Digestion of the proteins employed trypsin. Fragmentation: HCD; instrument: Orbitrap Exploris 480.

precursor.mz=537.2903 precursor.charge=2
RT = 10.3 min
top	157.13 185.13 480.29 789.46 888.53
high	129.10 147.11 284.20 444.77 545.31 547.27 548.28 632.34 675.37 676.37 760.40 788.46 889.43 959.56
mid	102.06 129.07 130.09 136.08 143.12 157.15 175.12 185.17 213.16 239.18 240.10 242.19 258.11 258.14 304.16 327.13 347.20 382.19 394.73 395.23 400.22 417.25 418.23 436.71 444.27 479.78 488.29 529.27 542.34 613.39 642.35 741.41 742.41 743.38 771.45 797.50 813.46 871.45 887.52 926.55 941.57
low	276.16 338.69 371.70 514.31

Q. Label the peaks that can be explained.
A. 102.06 is imm(E), 157.13 is a2, 175.12 is y1, 185.13 is b2, 304.16 is y2, 371.70 is y7-H2O++, 400.22 is y3-NH3, 417.25 is y3, 436.71 is y8-NH3++, 488.29 is y4, 529.27 is b5, 545.31 is y5, 632.34 is y6, 743.38 is y7-NH3, 760.40 is y7

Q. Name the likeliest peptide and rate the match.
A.
1) ALEQSGALER (high)

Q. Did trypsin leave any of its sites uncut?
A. No missed cleavages.